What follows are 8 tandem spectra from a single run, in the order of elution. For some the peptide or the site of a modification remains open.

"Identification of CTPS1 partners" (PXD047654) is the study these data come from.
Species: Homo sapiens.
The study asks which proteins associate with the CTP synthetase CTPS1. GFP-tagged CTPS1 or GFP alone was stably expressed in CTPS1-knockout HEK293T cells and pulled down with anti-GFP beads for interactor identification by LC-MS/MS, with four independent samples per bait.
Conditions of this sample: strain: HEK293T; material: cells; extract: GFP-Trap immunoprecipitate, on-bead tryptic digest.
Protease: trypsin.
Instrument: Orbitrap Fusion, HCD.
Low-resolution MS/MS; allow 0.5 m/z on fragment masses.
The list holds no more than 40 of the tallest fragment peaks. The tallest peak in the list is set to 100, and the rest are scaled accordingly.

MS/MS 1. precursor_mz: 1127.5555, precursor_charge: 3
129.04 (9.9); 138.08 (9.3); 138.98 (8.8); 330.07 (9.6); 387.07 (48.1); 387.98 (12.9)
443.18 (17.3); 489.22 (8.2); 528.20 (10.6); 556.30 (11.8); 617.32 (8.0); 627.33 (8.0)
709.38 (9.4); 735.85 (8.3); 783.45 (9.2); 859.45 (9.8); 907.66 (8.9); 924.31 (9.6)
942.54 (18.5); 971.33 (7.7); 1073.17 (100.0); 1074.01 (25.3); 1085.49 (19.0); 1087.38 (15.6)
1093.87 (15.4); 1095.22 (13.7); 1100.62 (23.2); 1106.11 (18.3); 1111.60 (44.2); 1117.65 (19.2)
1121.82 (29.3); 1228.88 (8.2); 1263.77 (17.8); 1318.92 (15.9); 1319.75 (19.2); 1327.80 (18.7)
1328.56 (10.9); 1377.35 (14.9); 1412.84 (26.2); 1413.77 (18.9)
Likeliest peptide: LSQNIAVQTDFKTADSEVNTDQDIEKNLDK isolated at M+1
Conf.: highly likely, 90%
Other possibilities: none
Theoretical neutral mass: 3378.6427 Da
Intensity explained: 39%
Protein: RING finger protein 214 (RNF214, Q8ND24)
Peak assignments: 129.04: y1-H2O, 443.18: b4, 489.22: y4, 556.30: b5, 617.32: y5, 627.33: b6, 709.38: b7-NH3, 859.45: y7, 1073.17: b20-H2O^2 or y19-H2O^2, 1085.49: y9-NH3, 1263.77: y22^2, 1327.80: y23^2, 1377.35: y24^2, 1412.84: y25^2

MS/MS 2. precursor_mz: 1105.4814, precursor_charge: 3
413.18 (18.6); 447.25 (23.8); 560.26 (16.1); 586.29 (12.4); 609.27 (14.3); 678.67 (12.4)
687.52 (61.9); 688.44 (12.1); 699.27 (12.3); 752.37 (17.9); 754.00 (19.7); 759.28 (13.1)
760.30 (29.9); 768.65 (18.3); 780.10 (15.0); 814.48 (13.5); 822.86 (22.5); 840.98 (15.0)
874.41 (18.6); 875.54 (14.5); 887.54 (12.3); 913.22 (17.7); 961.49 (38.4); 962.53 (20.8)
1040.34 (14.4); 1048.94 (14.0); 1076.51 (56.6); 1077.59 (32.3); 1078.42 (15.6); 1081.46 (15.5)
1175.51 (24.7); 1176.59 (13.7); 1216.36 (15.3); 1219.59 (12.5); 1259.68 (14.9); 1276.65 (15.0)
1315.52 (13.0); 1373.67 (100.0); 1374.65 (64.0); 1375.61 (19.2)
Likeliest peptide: SGMS(ph)PEQSRFQSDSSSYPTVDSNSLLGQSR
Conf.: more likely than not, 65%
Other possibilities: S(ph)GMSPEQSRFQSDSSSYPTVDSNSLLGQSR - less likely, 20%; none of these - less likely, 15%
Too few site-determining ions to place the modification firmly.
Protein: Serine/arginine repetitive matrix protein 2 (SRRM2, Q9UQ35)
Peak assignments, taking the likeliest candidate: 447.25: y4, 560.26: y5, 609.27: b11-H3PO4^2, 687.52: y13^2, 699.27: b7-H3PO4, 754.00: b14-H3PO4^2, 759.28: b13^2, 760.30: y7, 780.10: b7-NH3, 840.98: b16-H3PO4^2, 874.41: y8, 961.49: y9, 962.53: y9 isotope, 1040.34: b9, 1076.51: y10, 1077.59: y10 isotope, 1175.51: y11, 1176.59: y11 isotope, 1216.36: y22^2, 1259.68: y23^2, 1276.65: y12, 1315.52: b11, 1373.67: y13, 1374.65: y13 isotope

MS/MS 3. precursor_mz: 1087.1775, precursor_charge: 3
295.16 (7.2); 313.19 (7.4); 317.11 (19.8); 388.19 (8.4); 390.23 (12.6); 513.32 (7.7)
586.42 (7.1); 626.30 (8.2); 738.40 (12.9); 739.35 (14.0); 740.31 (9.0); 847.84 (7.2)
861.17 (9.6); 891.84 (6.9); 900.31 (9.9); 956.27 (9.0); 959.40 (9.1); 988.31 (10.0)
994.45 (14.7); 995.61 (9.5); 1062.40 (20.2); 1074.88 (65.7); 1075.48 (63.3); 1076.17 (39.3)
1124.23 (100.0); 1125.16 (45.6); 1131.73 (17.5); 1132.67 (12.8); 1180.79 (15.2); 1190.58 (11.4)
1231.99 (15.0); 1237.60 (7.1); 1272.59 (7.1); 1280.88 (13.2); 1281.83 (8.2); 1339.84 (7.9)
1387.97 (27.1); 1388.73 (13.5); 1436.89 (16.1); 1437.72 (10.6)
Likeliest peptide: MGQAPSQSLLPPAQDQPRS(ph)PVPSAFSDQSR
Conf.: highly likely, 85%
Other possibilities: none of these - less likely, 15%
Theoretical neutral mass: 3258.5129 Da
Intensity explained: 50%
Protein: Serine/arginine repetitive matrix protein 2 (SRRM2, Q9UQ35)
Peak assignments: 317.11: b3, 388.19: b4, 390.23: y3, 739.35: y6, 900.31: b9, 994.45: y9, 995.61: y9 isotope, 1075.48: y19^2, 1124.23: y20^2, 1131.73: y21-H3PO4^2, 1180.79: y21^2, 1190.58: y11, 1272.59: y23-NH3^2, 1280.88: y23^2, 1387.97: y26-H3PO4^2 or y25^2, 1436.89: y26^2

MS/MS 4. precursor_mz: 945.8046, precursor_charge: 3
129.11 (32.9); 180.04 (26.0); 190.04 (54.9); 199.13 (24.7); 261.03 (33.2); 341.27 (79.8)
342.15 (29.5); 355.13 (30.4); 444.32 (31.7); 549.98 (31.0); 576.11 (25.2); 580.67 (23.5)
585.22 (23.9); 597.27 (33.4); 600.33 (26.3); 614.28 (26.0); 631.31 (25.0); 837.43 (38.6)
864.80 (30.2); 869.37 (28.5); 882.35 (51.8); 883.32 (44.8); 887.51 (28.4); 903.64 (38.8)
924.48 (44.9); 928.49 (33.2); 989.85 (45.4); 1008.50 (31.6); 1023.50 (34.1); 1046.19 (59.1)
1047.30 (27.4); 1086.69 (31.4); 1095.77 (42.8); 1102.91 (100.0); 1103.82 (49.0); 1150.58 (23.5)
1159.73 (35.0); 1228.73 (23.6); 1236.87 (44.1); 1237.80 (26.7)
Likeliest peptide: LM(ox)QQNPAGELEGFQAQGHPPSLFPPK isolated at M+1
Conf.: highly likely, 85%
Other possibilities: none of these - less likely, 15%
Theoretical neutral mass: 2833.3857 Da
Intensity explained: 33%
Protein: Arginyl-tRNA--protein transferase 1 (ATE1, O95260)
Peak assignments: 129.11: y1-H2O, 261.03: b2, 341.27: y3, 614.28: b5-NH3 or b11^2, 631.31: b5, 869.37: y16^2, 882.35: y8, 989.85: y18^2, 1102.91: y21^2, 1150.58: y22-H2O^2, 1159.73: y22^2

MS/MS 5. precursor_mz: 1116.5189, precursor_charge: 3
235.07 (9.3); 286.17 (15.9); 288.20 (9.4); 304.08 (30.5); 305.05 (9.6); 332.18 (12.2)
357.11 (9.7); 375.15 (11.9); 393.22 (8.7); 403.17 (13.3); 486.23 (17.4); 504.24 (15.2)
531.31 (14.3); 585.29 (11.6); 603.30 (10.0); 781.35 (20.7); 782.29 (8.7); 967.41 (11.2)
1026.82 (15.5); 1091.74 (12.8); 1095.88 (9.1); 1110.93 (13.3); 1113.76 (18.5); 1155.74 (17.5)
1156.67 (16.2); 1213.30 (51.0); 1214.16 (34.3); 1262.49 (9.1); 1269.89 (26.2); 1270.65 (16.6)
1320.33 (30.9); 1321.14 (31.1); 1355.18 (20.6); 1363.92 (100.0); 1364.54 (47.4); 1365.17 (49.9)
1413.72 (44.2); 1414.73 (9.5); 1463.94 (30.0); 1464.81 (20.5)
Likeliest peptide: FSSVTVSTIDEEEEEIEAREVADSYAQNAK isolated at M+1
Conf.: less likely, 35%
Other possibilities: none of these - more likely than not, 65%
Peak assignments: 235.07: b2, 304.08: b3-H2O, 332.18: y3, 393.22: a4, 403.17: b4-H2O, 504.24: b5-H2O, 531.31: y5, 603.30: b6-H2O, 781.35: y7, 782.29: y7 isotope, 967.41: y9, 1026.82: y18^2, 1155.74: y20^2, 1213.30: y21^2, 1269.89: y22^2, 1320.33: y23^2, 1363.92: y24^2, 1463.94: y26^2

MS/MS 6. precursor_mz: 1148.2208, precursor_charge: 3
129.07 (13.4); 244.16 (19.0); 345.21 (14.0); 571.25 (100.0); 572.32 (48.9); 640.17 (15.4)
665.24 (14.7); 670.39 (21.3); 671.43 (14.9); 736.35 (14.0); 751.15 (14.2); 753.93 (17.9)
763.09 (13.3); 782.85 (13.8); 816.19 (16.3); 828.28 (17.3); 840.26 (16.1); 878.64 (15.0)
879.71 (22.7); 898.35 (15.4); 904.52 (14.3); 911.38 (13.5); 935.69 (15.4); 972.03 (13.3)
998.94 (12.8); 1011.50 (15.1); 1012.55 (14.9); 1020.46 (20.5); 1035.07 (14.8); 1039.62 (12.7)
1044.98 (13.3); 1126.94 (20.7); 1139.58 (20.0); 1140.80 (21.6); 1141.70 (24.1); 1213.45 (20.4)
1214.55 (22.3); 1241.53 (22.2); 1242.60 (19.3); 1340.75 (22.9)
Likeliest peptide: FQAEASEKDSSSMM(ox)QTLLTVTQNVEVPETPK isolated at M+1
Conf.: about even, 45%
Other possibilities: FQAEASEKDSSSM(ox)MQTLLTVTQNVEVPETPK isolated at M+1 - about even, 45%
Too few site-determining ions to place the modification firmly.
Protein: Melanoma-associated antigen D2 (MAGED2, Q9UNF1)
Peak assignments, taking the likeliest candidate: 129.07: y1-H2O, 244.16: y2, 345.21: y3, 571.25: y5, 572.32: y5 isotope, 670.39: y6, 828.28: b15-H2O^2, 898.35: y8, 1140.80: y10, 1241.53: y11, 1242.60: y11 isotope, 1340.75: y12

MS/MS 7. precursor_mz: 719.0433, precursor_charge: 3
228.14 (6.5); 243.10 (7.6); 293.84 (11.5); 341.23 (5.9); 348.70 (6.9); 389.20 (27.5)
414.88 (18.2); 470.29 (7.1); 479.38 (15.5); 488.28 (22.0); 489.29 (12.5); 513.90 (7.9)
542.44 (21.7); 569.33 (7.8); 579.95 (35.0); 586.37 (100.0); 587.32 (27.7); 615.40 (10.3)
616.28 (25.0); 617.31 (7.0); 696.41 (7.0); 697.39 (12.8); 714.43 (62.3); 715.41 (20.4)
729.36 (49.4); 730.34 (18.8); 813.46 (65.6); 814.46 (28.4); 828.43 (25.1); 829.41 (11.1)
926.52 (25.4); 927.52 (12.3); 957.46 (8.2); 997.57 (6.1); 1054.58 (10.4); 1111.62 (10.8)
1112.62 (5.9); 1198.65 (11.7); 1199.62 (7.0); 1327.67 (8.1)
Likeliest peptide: GTNSSAVPLSQGQVVVSPPSSR isolated at M+1
Conf.: more likely than not, 80%
Other possibilities: none of these - less likely, 20%
Peak assignments: 414.88: y8^2, 696.41: b8-H2O, 697.39: b8-NH3, 714.43: b8, 715.41: b8 isotope, 729.36: y7, 730.34: y7 isotope, 828.43: y8, 829.41: y8 isotope, 1327.67: y13

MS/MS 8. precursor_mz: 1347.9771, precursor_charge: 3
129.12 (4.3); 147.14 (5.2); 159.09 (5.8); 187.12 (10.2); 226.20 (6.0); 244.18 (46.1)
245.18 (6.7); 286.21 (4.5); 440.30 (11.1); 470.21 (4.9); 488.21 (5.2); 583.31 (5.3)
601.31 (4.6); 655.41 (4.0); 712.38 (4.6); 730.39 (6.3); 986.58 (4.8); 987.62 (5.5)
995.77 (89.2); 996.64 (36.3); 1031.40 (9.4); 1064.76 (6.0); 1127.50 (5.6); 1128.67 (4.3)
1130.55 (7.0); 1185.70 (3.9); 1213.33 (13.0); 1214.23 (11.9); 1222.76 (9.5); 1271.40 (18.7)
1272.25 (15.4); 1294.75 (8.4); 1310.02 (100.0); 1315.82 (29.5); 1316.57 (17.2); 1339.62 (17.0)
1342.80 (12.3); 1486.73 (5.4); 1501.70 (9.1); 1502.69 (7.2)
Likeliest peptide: SVVSDLEADDVKGSVPLSSS(ph)PPATHFPDETEITNPVPK
Conf.: about even, 55%
Other possibilities: SVVSDLEADDVKGSVPLS(ph)SSPPATHFPDETEITNPVPK - less likely, 15%; SVVSDLEADDVKGSVPLSS(ph)SPPATHFPDETEITNPVPK - less likely, 10%; none of these - less likely, 20%
Too few site-determining ions to place the modification firmly.
Protein: DNA topoisomerase 2-alpha (TOP2A, P11388)
Peak assignments, taking the likeliest candidate: 129.12: y1-H2O, 147.14: y1, 159.09: a2, 187.12: b2, 226.20: y2-H2O, 244.18: y2, 286.21: b3, 440.30: y4, 470.21: b5-H2O, 488.21: b5, 583.31: b6-H2O, 601.31: b6, 655.41: y6, 712.38: b7-H2O, 730.39: b7, 995.77: y18^2, 1031.40: b10, 1127.50: y10, 1128.67: y10 isotope, 1130.55: b11, 1185.70: y33^3, 1222.76: y22^2, 1271.40: y23^2, 1339.62: y12, 1486.73: y13, 1501.70: b15, 1502.69: b15 isotope